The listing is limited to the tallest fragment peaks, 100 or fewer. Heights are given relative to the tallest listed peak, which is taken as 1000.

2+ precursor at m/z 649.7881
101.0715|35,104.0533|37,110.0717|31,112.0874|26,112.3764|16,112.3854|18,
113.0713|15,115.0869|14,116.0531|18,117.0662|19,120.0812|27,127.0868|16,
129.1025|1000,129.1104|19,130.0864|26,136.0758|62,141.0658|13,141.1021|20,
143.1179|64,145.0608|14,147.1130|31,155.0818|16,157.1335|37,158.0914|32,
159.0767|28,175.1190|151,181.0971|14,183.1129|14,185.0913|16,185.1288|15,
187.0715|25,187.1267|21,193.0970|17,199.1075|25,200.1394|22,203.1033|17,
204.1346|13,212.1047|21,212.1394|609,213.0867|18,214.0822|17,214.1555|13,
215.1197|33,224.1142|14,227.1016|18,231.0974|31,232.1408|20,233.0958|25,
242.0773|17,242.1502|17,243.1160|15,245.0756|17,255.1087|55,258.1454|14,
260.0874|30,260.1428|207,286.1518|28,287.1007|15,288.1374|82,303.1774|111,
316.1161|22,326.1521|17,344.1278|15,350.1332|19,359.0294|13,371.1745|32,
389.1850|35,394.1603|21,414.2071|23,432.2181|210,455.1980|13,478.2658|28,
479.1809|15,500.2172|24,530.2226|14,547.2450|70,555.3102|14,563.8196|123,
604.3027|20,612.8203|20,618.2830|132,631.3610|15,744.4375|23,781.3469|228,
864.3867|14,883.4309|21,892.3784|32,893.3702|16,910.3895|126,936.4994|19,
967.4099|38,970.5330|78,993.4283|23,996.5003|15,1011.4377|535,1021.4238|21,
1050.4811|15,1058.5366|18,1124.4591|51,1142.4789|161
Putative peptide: (+57.02)-VMTEYADEAGR
Probability: 0.85
Chemical formula: C53H83N15O21S; Precursor mass error: +0.6 ppm; Cleavages seen: 10 of 10; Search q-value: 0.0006
Peak assignments: 129.1025 = a1; 1011.4377 = y9; 781.3469 = y7; 432.2181 = y4; 260.1428 = a2; 1142.4789 = y10; 175.1190 = y1; 618.2830 = y6; 910.3895 = y8; 303.1774 = y3; 288.1374 = b2; 547.2450 = y5; 136.0758 = Y immonium; 1124.4591 = b10; 104.0533 = M immonium; 389.1850 = b3; 371.1745 = b3-H2O; 892.3784 = y8-H2O; 158.0914 = y1-NH3; 231.0974 = internal TE; 286.1518 = y3-NH3; 159.0767 = internal AD-CO; 112.0874 = R-NH3 immonium; 233.0958 = internal MT; 187.0715 = internal AD; 500.2172 = b4-H2O; 993.4283 = y9-H2O; 414.2071 = y4-H2O; 316.1161 = internal ADE; 394.1603 = internal TEY; 232.1408 = y2; 350.1332 = internal YAD; 213.0867 = internal TE-H2O; 203.1033 = internal TE-CO; 245.0756 = internal DE; 893.3702 = y8-NH3; 530.2226 = y5-NH3

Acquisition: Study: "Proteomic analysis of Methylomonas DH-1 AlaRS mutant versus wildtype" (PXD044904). The material is from Methylomonas sp. The sample: strain: DH-1; material: cells; medium: nitrate mineral salts medium with 20% methane. The protein sample was treated with trypsin for digestion. Note that the data were acquired on Q Exactive Plus with HCD fragmentation.